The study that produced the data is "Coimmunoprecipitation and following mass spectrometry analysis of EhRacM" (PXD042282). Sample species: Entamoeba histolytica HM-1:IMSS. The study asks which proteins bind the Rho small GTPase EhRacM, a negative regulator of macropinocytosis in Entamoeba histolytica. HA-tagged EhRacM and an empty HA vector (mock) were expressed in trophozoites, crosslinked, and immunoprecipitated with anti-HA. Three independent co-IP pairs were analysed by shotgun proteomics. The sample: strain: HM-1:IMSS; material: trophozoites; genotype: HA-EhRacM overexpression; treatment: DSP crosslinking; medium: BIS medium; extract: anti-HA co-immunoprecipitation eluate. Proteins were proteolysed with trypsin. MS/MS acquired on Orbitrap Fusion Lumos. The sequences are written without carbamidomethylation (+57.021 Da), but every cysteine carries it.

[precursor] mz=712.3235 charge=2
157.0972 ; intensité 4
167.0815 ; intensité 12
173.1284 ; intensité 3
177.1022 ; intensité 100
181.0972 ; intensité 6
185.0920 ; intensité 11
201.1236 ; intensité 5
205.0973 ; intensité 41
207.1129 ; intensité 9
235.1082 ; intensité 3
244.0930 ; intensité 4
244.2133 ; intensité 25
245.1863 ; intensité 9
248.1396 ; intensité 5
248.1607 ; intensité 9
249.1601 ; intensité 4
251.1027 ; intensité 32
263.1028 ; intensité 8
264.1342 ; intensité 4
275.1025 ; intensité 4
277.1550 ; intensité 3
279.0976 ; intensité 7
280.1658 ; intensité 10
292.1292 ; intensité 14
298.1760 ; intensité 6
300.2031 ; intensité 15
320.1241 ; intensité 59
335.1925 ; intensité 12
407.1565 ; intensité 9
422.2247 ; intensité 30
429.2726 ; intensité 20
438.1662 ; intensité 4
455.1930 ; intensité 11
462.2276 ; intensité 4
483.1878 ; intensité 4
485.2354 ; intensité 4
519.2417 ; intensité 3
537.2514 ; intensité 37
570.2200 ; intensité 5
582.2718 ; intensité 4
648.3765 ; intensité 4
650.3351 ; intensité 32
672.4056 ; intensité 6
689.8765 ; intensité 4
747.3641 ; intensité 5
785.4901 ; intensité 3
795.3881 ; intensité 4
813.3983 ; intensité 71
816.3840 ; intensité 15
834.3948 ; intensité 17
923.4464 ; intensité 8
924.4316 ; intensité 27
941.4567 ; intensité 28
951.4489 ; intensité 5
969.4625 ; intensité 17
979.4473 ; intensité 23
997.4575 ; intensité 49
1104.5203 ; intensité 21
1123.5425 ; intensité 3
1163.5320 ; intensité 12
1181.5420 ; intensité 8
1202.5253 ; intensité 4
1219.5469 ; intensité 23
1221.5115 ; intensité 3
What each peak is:
  248.1607 y2
  335.1925 y3
  422.2247 y4
  537.2514 y5
  650.3351 y6
  813.3983 y7
  941.4567 y8
  1104.5203 y9
  1219.5469 y10
  205.0973 b2
  320.1241 b3
  483.1878 b4
  519.2417 y5-H2O
  795.3881 y7-H2O
  923.4464 y8-H2O
  924.4316 y8-NH3
  462.2276 y8-H2O^2
  1202.5253 y10-NH3
  177.1022 a2
  292.1292 a3
  455.1930 a4
  235.1082 int(FD-CO)
  249.1601 int(YI-CO)
  251.1027 int(DY-CO)
  263.1028 int(FD)
  277.1550 int(YI)
  279.0976 int(DY)
  407.1565 int(DYQ)
  570.2200 int(DYQY)
Rank 1: GFDYQYIDSSTK
Confidence: very strong
Runners-up: n/a
Molecular formula: C64H90N14O23; Calculated mass: 1422.6303 Da; Mass error: +1.5 ppm; Explained intensity: 64%; Bond coverage: 9 of 11; Protein: Peptidase C1A papain C-terminal domain-containing protein (EHI_093970, C4LYI8); Protein positions: 564-575; Organism: Entamoeba histolytica; Precursor neutral mass: 1422.632 Da; Order not fixed by the main ion series: G1-F2, T11-K12